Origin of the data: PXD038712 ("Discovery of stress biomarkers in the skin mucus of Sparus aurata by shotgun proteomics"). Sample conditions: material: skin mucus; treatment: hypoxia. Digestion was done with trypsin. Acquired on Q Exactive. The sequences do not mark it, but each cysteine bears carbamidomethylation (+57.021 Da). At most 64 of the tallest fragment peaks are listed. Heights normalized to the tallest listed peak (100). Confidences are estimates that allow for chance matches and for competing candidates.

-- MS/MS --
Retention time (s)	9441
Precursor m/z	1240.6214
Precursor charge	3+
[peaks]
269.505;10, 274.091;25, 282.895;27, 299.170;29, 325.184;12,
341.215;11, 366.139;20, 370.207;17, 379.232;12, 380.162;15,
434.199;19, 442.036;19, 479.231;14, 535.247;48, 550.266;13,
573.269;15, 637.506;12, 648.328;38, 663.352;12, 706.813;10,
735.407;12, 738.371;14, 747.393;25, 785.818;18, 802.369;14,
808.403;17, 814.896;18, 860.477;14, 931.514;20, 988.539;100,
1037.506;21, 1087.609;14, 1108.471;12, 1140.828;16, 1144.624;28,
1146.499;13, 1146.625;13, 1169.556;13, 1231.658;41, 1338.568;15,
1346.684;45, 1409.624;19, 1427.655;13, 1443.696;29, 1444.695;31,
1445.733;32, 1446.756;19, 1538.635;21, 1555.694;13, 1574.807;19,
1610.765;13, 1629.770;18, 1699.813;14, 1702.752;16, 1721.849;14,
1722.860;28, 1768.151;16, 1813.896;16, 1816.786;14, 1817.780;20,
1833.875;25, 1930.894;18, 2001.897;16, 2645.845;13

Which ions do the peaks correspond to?
434.199 (y4+), 535.247 (y5+), 648.328 (y6+), 747.393 (y7+), 860.477 (y8+), 931.514 (y9+), 988.539 (y10+), 1087.609 (y11+), 1144.624 (y12+), 1231.658 (y13+), 1346.684 (y14+), 1445.733 (y15+), 1574.807 (y16+), 1721.849 (y17+), 299.170 (b3+), 370.207 (b4+), 1443.696 (b13+), 814.896 (b15++), 1699.813 (b16+), 1037.506 (y21-H2O++), 1610.765 (b15-H2O+), 341.215 (int VGAI), 1444.695 (b13+ isotope), 1722.860 (y17+ isotope)

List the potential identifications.
ALNALCDGLMREVGQALDAFEVDSGVGAIVITGSDR 0.99